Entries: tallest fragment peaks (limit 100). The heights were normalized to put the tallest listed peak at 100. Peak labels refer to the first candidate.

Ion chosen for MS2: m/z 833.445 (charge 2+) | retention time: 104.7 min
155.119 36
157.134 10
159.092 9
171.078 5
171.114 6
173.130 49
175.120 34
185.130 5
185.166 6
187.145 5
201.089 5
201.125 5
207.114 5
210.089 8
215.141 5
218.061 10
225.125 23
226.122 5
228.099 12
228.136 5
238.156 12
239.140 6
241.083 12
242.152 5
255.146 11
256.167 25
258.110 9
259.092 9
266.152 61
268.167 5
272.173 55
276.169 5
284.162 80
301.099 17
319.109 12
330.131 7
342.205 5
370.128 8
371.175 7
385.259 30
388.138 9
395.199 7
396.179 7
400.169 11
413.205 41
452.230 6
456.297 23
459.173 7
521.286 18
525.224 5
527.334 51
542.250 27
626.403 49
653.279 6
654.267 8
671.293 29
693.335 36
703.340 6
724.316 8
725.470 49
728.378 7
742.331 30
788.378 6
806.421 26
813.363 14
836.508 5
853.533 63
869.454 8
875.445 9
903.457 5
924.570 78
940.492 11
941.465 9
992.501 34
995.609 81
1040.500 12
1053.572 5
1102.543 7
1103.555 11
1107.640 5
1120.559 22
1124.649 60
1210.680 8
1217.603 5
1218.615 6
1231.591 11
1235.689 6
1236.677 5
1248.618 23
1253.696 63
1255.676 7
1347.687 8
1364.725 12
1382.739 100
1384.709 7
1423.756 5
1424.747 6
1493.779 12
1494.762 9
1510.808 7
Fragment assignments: 175.120 (y1); 272.173 (y2); 385.259 (y3); 456.297 (y4); 527.334 (y5); 626.403 (y6); 725.470 (y7); 853.533 (y8); 924.570 (y9); 995.609 (y10); 1124.649 (y11); 1253.696 (y12); 1382.739 (y13); 1510.808 (y14); 284.162 (b2); 413.205 (b3); 542.250 (b4); 671.293 (b5); 742.331 (b6); 813.363 (b7); 1040.500 (b9); 255.146 (y2-NH3); 836.508 (y8-NH3); 1235.689 (y12-H2O); 1236.677 (y12-NH3); 1364.725 (y13-H2O); 1493.779 (y14-NH3); 266.152 (b2-H2O); 395.199 (b3-H2O); 396.179 (b3-NH3); 525.224 (b4-NH3); 653.279 (b5-H2O); 654.267 (b5-NH3); 724.316 (b6-H2O); 256.167 (a2); 157.134 (internal AL-CO); 171.114 (internal VA); 185.130 (internal AL); 201.089 (internal EA); 228.136 (internal QV); 242.152 (internal VAA); 258.110 (internal QE); 330.131 (internal EEA); 370.128 (internal EEE-H2O); 388.138 (internal EEE); 459.173 (internal EEEA)
Candidate peptides:
  [Acetyl]-IQEEEAAQVVAALPR (60%)
Neutral mass: 1664.875 Da

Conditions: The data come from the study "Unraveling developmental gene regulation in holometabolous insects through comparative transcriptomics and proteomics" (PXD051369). The sample derives from Bombyx mori. Sample details: material: whole animal; time: egg, freshly laid (white); stage: egg. Protein digestion was performed with trypsin. Acquisition details: instrument Orbitrap Exploris 480, fragmentation HCD.